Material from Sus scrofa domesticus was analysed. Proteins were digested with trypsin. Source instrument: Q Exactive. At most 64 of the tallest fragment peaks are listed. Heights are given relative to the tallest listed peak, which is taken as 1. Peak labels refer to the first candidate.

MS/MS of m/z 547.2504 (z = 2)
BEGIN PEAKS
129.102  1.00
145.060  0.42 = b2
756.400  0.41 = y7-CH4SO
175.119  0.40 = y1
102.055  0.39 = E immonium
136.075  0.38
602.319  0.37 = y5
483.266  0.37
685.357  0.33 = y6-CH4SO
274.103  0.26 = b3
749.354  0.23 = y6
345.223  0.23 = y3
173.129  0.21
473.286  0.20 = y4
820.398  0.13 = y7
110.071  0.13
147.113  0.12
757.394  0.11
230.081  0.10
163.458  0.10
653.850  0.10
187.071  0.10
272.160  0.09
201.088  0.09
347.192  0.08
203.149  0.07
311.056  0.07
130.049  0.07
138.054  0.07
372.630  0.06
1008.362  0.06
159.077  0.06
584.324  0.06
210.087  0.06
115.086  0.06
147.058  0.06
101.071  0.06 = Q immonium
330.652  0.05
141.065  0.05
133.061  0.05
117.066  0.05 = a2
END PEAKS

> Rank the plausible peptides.
SGEAM(ox)EQGLR
Match probability: 0.99

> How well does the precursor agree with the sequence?
Using the theoretical m/z of 547.2508, one obtains an error of -0.7 ppm.